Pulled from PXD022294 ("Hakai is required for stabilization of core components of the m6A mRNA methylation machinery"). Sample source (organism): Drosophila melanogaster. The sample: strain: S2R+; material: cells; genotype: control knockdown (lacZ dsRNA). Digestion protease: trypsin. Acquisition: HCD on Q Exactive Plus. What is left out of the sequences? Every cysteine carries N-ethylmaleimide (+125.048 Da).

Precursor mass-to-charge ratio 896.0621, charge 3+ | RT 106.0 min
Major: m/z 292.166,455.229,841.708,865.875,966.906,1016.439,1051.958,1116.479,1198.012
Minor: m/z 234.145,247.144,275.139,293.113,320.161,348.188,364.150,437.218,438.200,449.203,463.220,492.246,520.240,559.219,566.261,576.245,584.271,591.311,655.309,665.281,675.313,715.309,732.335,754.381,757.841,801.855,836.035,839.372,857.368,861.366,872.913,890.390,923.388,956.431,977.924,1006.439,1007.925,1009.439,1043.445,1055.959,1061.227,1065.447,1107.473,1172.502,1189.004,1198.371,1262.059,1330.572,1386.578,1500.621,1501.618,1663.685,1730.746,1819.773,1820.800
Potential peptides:
* YKYEAVSDERDSAYNYGVCNSK (near certain)
Elemental formula: C116H168N30O42S
Mass error: -0.3 ppm
Share of listed intensity explained: 89%
Backbone bonds with an ion: 16 of 21
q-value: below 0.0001
Stretches of unproven order: E9-D11, S12-A13, N15-Y16, S21-K22
Matched peaks: 1198.012 (y20^2) | 292.166 (b2) | 1116.479 (y19^2) | 1051.958 (y18^2) | 865.875 (y14^2) | 1016.439 (y17^2) | 966.906 (y16^2) | 455.229 (b3) | 841.708 (y21^3) | 576.245 (y4) | 275.139 (b2-17) | 732.335 (y6) | 754.381 (b6) | 1009.439 (y8) | 1189.004 (y20-18^2) | 890.390 (p-17^3) | 320.161 (int YGV) | 956.431 (b8) | 655.309 (b5) | 348.188 (y3) | 584.271 (b4) | 234.145 (y2) | 923.388 (y15^2) | 293.113 (int YE) | 1172.502 (y9) | 757.841 (b13^2) | 364.150 (int YEA) | 1330.572 (y11) | 437.218 (b3-18) | 1107.473 (y19-18^2) | 1007.925 (y17-17^2) | 977.924 (b16^2) | 1730.746 (y14) | 857.368 (y14-17^2) | 839.372 (b14^2) | 715.309 (y6-17) | 1006.439 (b17^2) | 566.261 (b4-18) | 559.219 (y4-17) | 1262.059 (y21^2) | 1043.445 (y18-17^2) | 492.246 (int KYEA) | 463.220 (int YEAV) | 675.313 (y5) | 438.200 (b3-17)